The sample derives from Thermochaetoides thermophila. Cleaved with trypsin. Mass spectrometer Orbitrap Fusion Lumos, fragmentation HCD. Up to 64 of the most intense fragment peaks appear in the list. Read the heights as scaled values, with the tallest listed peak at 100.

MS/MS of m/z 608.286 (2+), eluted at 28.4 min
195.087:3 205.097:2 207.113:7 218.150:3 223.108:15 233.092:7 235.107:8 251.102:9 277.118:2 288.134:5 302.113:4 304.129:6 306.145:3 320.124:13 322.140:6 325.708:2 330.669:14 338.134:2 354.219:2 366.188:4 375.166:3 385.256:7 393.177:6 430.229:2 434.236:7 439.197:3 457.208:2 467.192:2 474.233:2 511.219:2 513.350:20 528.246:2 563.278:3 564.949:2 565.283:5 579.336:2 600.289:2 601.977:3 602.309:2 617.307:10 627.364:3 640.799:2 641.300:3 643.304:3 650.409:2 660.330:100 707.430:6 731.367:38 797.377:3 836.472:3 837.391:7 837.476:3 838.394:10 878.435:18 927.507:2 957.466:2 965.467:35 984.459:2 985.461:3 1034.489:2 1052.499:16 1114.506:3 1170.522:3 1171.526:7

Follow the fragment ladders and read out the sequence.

In neutral form, the 2+ precursor at m/z 608.286 has a mass of 1214.557 Da.

Here is the y series, read from the C-terminus and starting from water plus a proton (19.018):
y(n) 434.236: +415.218 = a gap of unknown composition
y(n) 563.278: +129.042 = E
y(n) 660.330: +97.052 = P
y(n) 731.367: +71.037 = A
y(n) 878.435: +147.068 = F
y(n) 965.467: +87.032 = S
y(n) 1052.499: +87.032 = S
Subtract the last y ion from the whole peptide (MH+): 163.07 = Y

b ions: N-terminus first, starting mass one proton (1.007):
b2 251.102: +250.095 = a gap that may be S + Y (this step gives no order)
b3 338.134: +87.032 = S

Sequence with mass gaps: YSSFAPE<gap 415.218>.

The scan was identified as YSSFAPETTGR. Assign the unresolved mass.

Gap 415.218 -> TTGR (415.218)
Peptide mass: 1214.557 Da (calculated).

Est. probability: 0.99
Peak identities: 207.113 [SF-CO internal], 223.108 [a2], 233.092 [b2-H2O], 235.107 [SF internal], 251.102 [b2], 288.134 [SFA-H2O internal], 304.129 [SSF-H2O internal], 306.145 [SFA internal], 320.124 [b3-H2O], 322.140 [SSF internal], 330.669 [y6^2], 338.134 [b3], 366.188 [y7^2], 393.177 [SSFA internal], 434.236 [y4], 467.192 [b4-H2O], 474.233 [y9-H2O^2], 563.278 [y5], 643.304 [y6-NH3], 660.330 [y6], 731.367 [y7], 878.435 [y8], 965.467 [y9], 1034.489 [y10-H2O], 1052.499 [y10]
Another precursor seems to contribute: RPM[Oxidation]IIVGSGVTEHPDAK, charge 3, m/z 608.32; its peaks: 218.150 [y2], 430.229 [y4], 627.364 [b5], 797.377 [y7], 927.507 [b9]